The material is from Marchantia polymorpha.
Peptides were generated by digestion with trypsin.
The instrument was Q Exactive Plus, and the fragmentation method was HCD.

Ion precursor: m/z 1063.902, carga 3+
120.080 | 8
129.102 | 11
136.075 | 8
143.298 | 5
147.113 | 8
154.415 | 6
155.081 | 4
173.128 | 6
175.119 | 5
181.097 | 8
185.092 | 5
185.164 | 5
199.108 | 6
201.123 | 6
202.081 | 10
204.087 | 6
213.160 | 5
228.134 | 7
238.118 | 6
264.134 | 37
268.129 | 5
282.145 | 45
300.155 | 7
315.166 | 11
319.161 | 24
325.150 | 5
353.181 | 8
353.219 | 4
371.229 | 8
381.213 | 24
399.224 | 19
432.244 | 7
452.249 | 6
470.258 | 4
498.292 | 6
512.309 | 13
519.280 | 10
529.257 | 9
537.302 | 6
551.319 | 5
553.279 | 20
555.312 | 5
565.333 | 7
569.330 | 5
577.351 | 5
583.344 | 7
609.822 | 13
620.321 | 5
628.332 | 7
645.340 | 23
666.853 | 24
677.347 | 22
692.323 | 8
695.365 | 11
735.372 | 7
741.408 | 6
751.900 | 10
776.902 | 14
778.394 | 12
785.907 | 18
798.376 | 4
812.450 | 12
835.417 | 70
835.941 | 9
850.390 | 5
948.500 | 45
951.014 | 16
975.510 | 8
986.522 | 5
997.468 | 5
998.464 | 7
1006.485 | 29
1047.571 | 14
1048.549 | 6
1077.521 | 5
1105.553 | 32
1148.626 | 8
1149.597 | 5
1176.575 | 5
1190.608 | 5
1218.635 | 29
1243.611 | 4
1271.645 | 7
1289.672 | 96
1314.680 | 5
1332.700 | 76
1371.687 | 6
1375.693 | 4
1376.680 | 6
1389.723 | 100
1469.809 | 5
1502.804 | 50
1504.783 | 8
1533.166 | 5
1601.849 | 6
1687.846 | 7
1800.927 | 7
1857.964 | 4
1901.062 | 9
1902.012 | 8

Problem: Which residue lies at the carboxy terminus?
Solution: Lysine (K).

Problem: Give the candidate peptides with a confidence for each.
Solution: SNIYKEDGVVLAPTTVIGPSTVLGTGTSIGDK, probability 99%

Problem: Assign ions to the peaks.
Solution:
1389.72	y15+
1289.67	b12+
1332.70	y14+
835.42	y9+
1502.80	y16+
948.50	y10+
282.15	int PTT-H2O
1105.55	b10+
1006.49	b9+
1218.64	b11+
666.85	y14++
319.16	y3+
645.34	b12++
677.35	y7+
553.28	b10++
399.22	int PTTV
785.91	b15-H2O++
951.01	y20++
1047.57	y11+
609.82	b11++
512.31	int PTTVI
778.39	y8+
129.10	y1-H2O+
315.17	b3+
695.37	y15++
751.90	y16++
202.08	b2+
519.28	y5+
835.94	b16-NH3++
371.23	int TVIG
181.10	int PT-H2O
136.08	imm Y
147.11	y1+
735.37	b6+
228.13	int NI
300.16	int PTT
432.24	y4+
199.11	int PT
201.12	int TV
498.29	int PSTVL
173.13	int TV-CO
213.16	int VL
850.39	b7+
620.32	y6+
185.16	int VL-CO
1314.68	y14-H2O+
555.31	int PSTVLG
185.09	int PS
569.33	int PTTVIG
155.08	int GP

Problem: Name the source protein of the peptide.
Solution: Translation initiation factor eIF2B subunit epsilon (Mp_6g16030, A0AAF6BSK2), residues 329 to 360; number of other genes with the same peptide: 1.